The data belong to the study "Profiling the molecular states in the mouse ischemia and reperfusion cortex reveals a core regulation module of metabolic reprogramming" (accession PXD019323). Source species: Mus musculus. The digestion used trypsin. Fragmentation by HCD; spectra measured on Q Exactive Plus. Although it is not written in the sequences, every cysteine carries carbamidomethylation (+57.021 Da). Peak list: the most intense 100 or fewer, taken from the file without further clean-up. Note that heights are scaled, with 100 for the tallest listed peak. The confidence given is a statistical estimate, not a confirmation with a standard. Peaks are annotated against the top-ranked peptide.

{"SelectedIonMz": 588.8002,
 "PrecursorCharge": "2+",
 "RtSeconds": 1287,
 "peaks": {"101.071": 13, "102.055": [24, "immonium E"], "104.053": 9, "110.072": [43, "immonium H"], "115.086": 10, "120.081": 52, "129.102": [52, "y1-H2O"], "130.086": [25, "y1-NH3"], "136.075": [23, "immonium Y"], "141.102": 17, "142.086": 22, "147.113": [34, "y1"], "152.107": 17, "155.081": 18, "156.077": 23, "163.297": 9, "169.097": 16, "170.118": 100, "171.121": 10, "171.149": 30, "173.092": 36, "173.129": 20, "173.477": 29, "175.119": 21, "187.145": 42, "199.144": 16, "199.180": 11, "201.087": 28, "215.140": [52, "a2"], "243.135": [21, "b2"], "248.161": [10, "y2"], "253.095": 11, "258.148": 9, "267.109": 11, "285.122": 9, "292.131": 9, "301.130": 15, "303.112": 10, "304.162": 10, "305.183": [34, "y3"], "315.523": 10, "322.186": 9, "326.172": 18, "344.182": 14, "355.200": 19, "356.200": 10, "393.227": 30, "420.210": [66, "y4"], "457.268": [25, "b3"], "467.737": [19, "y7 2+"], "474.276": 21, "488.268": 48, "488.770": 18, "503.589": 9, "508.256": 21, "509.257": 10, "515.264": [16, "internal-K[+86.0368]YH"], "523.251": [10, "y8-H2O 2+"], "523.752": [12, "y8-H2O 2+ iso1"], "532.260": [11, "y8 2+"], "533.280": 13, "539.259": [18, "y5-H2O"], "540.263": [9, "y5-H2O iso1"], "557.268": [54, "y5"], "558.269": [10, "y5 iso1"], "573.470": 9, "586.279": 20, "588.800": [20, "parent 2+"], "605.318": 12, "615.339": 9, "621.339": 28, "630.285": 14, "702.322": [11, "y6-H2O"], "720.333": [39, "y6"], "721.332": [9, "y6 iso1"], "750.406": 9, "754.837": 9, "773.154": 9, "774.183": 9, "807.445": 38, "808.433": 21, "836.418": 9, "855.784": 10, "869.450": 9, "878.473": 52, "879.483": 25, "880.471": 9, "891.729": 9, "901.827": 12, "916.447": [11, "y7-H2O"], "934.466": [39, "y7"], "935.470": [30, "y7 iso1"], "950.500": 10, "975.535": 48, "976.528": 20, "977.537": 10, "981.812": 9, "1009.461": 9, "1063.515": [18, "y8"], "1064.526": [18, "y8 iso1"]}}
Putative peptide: LEK[+86.0368]YHDGTK - 90%
Modified residues: hydroxyisobutyrylation on K3
Formula: C52H81N13O18
Share of listed intensity explained: 37%
Backbone bonds with an ion: 8 of 8
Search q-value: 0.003
Source protein: 2',3'-cyclic-nucleotide 3'-phosphodiesterase (Cnp, P16330)
Location: 71-79
Taxon: Mus musculus
Measured neutral mass: 1175.586 Da